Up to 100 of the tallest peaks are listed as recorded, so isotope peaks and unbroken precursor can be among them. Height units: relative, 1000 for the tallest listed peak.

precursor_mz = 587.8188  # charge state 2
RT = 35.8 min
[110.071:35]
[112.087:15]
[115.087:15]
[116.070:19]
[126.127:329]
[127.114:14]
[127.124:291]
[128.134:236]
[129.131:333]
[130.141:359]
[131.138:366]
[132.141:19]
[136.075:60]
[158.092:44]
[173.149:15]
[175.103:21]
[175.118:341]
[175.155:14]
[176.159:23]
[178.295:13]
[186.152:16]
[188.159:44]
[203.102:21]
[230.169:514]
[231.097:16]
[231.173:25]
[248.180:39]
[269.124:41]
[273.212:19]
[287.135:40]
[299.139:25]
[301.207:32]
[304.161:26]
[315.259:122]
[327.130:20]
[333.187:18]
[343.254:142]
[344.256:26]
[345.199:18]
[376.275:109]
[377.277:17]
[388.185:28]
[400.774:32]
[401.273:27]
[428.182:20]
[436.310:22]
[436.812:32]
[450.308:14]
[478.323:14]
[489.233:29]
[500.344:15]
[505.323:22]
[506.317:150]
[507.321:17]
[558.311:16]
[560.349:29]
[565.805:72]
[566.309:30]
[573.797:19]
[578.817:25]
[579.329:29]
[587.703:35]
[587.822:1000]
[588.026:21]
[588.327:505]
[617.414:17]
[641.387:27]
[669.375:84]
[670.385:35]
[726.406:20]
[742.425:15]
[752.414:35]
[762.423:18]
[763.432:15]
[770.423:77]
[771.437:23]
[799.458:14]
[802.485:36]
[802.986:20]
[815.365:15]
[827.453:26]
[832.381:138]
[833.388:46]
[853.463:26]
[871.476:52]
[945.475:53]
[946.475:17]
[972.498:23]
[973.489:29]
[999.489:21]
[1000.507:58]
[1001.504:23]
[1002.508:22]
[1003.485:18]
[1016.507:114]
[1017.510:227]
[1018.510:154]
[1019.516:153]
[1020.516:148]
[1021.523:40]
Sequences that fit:
1) [TMT6plex]-IYYTTER: 95%
Formula: C51[13C]4H84N11[15N]O16; Monoisotopic mass: 1173.6233 Da; Precursor error: -0.2 ppm; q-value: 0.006; Residues whose order the peaks leave open: none
Identified fragments: [(112.087, "immonium R-NH3"), (126.127, "reporter ion"), (127.124, "reporter ion"), (128.134, "reporter ion"), (129.131, "reporter ion"), (130.141, "reporter ion"), (131.138, "reporter ion"), (132.141, "reporter ion 13C"), (136.075, "immonium Y"), (158.092, "y1-NH3"), (175.118, "y1"), (203.102, "internal-TT"), (230.169, "whole tag"), (231.097, "internal-TE"), (231.173, "whole tag 13C"), (287.135, "y2-NH3"), (299.139, "internal-YY-CO"), (304.161, "y2"), (315.259, "a1"), (327.130, "internal-YY"), (343.254, "b1"), (344.256, "b1 13C"), (388.185, "y3-NH3"), (428.182, "internal-YYT"), (478.323, "a2"), (489.233, "y4-NH3"), (506.317, "b2"), (507.321, "b2 13C"), (578.817, "parent-H2O 2+"), (641.387, "a3"), (669.375, "b3"), (670.385, "b3 13C"), (752.414, "b4-H2O"), (770.423, "b4"), (832.381, "y6"), (833.388, "y6 13C"), (853.463, "b5-H2O"), (871.476, "b5"), (1000.507, "b6"), (1001.504, "b6 13C"), (1002.508, "b6 13C2")]

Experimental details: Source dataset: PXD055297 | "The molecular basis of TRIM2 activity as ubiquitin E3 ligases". Species listed for the study: Homo sapiens and Mus musculus. Conditions of this sample: method: TMT isobaric labelling, high pH reversed-phase fractionation, nanoLC-MS/MS DDA; fraction: fraction 11. Protease used: trypsin. Ion dissociation was performed by HCD.